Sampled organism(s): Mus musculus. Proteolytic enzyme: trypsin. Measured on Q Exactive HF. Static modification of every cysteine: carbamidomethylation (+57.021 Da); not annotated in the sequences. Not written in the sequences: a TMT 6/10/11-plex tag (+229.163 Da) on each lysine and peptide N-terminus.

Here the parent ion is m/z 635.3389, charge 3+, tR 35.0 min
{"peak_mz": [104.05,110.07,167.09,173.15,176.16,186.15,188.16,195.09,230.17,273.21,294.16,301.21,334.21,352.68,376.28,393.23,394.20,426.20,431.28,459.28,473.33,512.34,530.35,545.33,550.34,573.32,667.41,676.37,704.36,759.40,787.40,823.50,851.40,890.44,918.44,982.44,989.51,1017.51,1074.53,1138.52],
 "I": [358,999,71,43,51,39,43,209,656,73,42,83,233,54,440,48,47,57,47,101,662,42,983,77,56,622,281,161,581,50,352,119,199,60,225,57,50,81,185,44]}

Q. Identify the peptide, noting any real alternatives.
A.
1. AGTNMM(+15.99)MVGVHGPK (confidence 0.98)

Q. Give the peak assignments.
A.
imm(H)	110.07
y3	530.35
y2	473.33
intact tag	230.17
b4	573.32
b5	704.36
y1	376.28
imm(M)	104.05
b6-CH4SO	787.40
y4	667.41
y4²⁺	334.21
b7-CH4SO	918.44
internal HG	195.09
b6	851.40
b9-CH4SO	1074.53
a5	676.37
y6	823.50
b3	459.28
b1	301.21
b8-CH4SO	1017.51
a4	545.33
a1	273.21
internal HG-CO	167.09
b7	982.44
a3	431.28
b9	1138.52
internal GVH	294.16
y3-H2O	512.34